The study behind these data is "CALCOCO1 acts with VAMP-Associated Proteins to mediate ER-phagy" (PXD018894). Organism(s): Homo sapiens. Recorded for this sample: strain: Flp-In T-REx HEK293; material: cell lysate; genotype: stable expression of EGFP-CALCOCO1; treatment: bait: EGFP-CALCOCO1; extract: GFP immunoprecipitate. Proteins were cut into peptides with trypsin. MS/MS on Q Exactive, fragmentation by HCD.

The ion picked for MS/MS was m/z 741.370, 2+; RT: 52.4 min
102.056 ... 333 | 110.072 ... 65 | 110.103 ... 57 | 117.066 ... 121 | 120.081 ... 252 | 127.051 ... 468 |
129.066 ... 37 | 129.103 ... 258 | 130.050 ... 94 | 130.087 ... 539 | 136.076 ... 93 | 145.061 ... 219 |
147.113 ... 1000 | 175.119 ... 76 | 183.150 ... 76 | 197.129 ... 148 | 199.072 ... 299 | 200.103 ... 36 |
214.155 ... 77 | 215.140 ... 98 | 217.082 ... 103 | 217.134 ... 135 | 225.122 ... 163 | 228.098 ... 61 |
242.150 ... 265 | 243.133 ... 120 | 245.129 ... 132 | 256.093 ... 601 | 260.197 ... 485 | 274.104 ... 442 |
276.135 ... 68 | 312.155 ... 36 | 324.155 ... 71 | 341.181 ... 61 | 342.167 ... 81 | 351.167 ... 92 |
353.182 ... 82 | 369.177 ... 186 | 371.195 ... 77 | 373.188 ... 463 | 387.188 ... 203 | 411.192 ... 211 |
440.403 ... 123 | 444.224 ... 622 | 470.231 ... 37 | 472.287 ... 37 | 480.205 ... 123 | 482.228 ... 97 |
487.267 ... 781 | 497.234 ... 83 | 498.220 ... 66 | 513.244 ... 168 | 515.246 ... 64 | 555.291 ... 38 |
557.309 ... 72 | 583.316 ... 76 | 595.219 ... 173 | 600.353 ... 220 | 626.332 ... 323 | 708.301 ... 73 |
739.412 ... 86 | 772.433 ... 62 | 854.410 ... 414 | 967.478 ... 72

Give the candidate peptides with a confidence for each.
GSELQLPFQAC[Trioxidation]LK
Conf.: high, 90%

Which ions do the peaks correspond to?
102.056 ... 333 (imm. E) | 110.072 ... 65 (?) | 110.103 ... 57 (?) | 117.066 ... 121 (a2) | 120.081 ... 252 (imm. F) | 127.051 ... 468 (b2-H2O) |
129.066 ... 37 (?) | 129.103 ... 258 (y1-H2O) | 130.050 ... 94 (?) | 130.087 ... 539 (y1-NH3) | 136.076 ... 93 (?) | 145.061 ... 219 (b2) |
147.113 ... 1000 (y1) | 175.119 ... 76 (?) | 183.150 ... 76 (?) | 197.129 ... 148 (?) | 199.072 ... 299 (int. SE-H2O) | 200.103 ... 36 (int. QA) |
214.155 ... 77 (int. LQ-CO) | 215.140 ... 98 (int. EL-CO) | 217.082 ... 103 (int. SE) | 217.134 ... 135 (int. PF-CO) | 225.122 ... 163 (int. EL-H2O) | 228.098 ... 61 (?) |
242.150 ... 265 (int. LQ) | 243.133 ... 120 (int. EL) | 245.129 ... 132 (int. PF) | 256.093 ... 601 (b3-H2O) | 260.197 ... 485 (y2) | 274.104 ... 442 (b3) |
276.135 ... 68 (int. FQ) | 312.155 ... 36 (?) | 324.155 ... 71 (?) | 341.181 ... 61 (?) | 342.167 ... 81 (?) | 351.167 ... 92 (?) |
353.182 ... 82 (int. ELQ-H2O) | 369.177 ... 186 (b4-H2O) | 371.195 ... 77 (int. ELQ) | 373.188 ... 463 (int. PFQ) | 387.188 ... 203 (b4) | 411.192 ... 211 (y3) |
440.403 ... 123 (?) | 444.224 ... 622 (int. PFQA) | 470.231 ... 37 (?) | 472.287 ... 37 (?) | 480.205 ... 123 (?) | 482.228 ... 97 (y4) |
487.267 ... 781 (?) | 497.234 ... 83 (b5-H2O) | 498.220 ... 66 (b5-NH3) | 513.244 ... 168 (?) | 515.246 ... 64 (b5) | 555.291 ... 38 (?) |
557.309 ... 72 (?) | 583.316 ... 76 (?) | 595.219 ... 173 (int. PFQAC[Trioxidation]) | 600.353 ... 220 (?) | 626.332 ... 323 (?) | 708.301 ... 73 (int. PFQAC[Trioxidation]L) |
739.412 ... 86 (?) | 772.433 ... 62 (?) | 854.410 ... 414 (y7) | 967.478 ... 72 (?)

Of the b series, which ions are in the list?
b2, b3, b4 and b5.

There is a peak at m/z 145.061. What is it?
The signal at m/z 145.061 corresponds to b2, namely the first 2 residues (GS), charge 1+.

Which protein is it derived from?
Pre-mRNA-processing-splicing factor 8 (PRPF8, Q6P2Q9), residues 1886 to 1898.